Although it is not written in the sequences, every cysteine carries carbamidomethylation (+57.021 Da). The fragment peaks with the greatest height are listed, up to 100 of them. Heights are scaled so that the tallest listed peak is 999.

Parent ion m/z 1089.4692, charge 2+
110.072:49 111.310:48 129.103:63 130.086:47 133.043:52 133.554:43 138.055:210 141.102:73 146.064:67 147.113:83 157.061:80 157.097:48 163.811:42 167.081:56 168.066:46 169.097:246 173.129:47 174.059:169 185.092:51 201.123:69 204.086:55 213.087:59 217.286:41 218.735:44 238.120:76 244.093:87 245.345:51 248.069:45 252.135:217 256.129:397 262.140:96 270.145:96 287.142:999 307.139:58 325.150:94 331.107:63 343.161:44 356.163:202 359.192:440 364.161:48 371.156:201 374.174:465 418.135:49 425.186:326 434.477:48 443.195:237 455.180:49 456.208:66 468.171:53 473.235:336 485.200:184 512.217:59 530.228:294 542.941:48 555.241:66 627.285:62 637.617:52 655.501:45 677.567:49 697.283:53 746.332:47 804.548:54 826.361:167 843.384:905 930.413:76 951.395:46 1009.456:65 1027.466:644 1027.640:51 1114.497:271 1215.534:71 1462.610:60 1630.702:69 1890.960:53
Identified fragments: y1 +K at 147.113 | y2 +D at 262.140 | y3 +P at 359.192 | y4 +N at 473.235 | y7 +GTD at 746.332 | y8 +P at 843.384 | y9 +S at 930.413 | y10 +P at 1027.466 | y11 +S at 1114.497 | y14 +SCT at 1462.610 | y16 +PA at 1630.702 | b1 +(ac)-M at 174.059 | b2 +L at 287.142 | b3 +S at 374.174 | y1-H2O at 129.103 | y1-NH3 at 130.086 | y4-NH3 at 456.208 | y8-NH3 at 826.361 | y10-H2O at 1009.456 | b3-H2O at 356.163 | b4-H2O at 443.195 | b5-H2O at 530.228 | b6-H2O at 627.285 | a1 at 146.064 | int PA-CO at 141.102 | int SP-CO at 157.097 | int SP-H2O at 167.081 | int PA at 169.097 | int LS-CO at 173.129 | int SP at 185.092 | int LS at 201.123 | int PD at 213.087 | int SPA-H2O at 238.120 | int SC at 248.069 | int SPA at 256.129 | int SSPA at 343.161 | int PGTD at 371.156 | int PGTDN at 485.200 | int PSPGTD at 555.241 | imm(C(cam)) at 133.043
Match: (ac)-MLSSSPASCTSPSPGTDNPDK
Match confidence: 99%
Mods: acetylation on the N-terminus
Elemental formula: C87H140N24O37S2
Calculated mass: 2176.9253 Da
Error: -0.7 ppm
Intensity explained: 76%
Protein's organism: Mus musculus
Observed mass: 2176.924 Da
Stretches of unproven order: P6-A7, S8-T10, G15-D17

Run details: Material from Mus musculus was analysed. Experimental condition: fraction: SAX fraction pH 11. The enzyme used for digestion was trypsin. Peptides were fragmented with HCD.